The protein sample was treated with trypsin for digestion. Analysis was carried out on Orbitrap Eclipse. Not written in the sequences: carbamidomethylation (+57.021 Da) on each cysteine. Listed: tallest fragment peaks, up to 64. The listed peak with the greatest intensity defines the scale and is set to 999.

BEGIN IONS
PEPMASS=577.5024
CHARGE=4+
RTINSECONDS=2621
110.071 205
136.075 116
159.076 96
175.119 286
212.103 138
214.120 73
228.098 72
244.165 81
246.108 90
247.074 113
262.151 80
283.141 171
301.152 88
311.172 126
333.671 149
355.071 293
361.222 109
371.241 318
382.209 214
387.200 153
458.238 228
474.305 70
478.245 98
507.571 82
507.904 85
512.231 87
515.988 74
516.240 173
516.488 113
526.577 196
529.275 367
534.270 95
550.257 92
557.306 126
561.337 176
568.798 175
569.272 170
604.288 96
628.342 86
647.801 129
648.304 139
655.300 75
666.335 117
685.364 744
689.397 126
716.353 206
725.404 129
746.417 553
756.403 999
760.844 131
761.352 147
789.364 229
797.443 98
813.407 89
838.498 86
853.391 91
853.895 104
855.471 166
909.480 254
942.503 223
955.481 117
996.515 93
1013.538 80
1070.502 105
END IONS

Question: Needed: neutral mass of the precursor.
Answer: The neutral mass is 2305.980 Da, from (m/z − 1.00728) × 4.

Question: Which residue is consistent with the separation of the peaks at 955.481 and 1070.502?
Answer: With a residue mass of 115.027, aspartate (D) matches the gap of 115.021.

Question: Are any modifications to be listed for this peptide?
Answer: No, nothing to report.

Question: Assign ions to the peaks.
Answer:
  529.275 y5
  175.119 y1
  789.364 y15 2+
  458.238 y4
  110.071 imm. H
  526.577 y15 3+
  516.240 y21 4+ M+1
  283.141 int(GAGP)
  569.272 y17 3+
  387.200 y3
  333.671 y6 2+
  761.352 y14 2+ M+1
  648.304 y12 2+ M+1
  760.844 y14 2+
  647.801 y12 2+
  955.481 y9
  666.335 y6
  516.488 y21 4+ M+2
  247.074 b2
  1070.502 y10
  853.895 y17 2+ M+1
  478.245 y9 2+
  604.288 y11 2+
  550.257 y16 3+
  853.391 y17 2+
  813.407 y7
  507.904 y14 3+ M+1
  507.571 y14 3+
  655.300 y20 3+
  515.988 y21 4+

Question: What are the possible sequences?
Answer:
1) MDPNGSGAGPESHDAAFHAAPDR (high, 99%)
Probable second peptide in the scan: AAASVAGAADPVR, 2+, precursor 578.31. Ions: b3 214.120, b4 301.152, y3 371.241, y5 557.306, y6 628.342, y7 685.364, y8 756.403, y9 855.471, y10 942.503, y11 1013.538